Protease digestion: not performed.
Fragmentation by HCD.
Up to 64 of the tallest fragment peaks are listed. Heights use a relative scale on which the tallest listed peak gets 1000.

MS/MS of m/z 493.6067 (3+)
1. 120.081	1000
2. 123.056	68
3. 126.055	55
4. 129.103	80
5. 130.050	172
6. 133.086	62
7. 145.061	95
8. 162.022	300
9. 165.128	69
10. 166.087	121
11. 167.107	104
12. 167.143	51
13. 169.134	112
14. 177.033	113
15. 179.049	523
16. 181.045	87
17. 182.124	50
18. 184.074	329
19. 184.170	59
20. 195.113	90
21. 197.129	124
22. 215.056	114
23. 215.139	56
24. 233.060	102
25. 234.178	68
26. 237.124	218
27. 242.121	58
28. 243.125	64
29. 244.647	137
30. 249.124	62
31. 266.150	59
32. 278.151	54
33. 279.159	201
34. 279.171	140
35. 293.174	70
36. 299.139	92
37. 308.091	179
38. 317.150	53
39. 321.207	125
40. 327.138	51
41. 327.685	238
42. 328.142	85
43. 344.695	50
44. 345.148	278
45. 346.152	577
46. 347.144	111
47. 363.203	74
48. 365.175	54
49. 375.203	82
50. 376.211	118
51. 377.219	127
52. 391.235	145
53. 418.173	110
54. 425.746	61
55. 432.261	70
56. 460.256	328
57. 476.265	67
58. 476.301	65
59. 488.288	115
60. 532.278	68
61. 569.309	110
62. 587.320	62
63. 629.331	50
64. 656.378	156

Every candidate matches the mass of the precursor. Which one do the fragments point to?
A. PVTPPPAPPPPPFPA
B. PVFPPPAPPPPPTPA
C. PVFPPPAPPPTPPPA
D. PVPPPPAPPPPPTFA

D, that is, PVPPPPAPPPPPTFA.

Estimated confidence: very strong
Interpreted peaks: y2 +FA at 237.124, y5 +PPT at 532.278, y6 +P at 629.331, b2 +PV at 197.129, b4 +PP at 391.235, b5 +P at 488.288, b7 +PA at 656.378, a2 at 169.134, PPA internal at 266.150, PPPA internal at 363.203, PPPPA internal at 460.256, PPPPPT internal at 587.320, imm. F at 120.081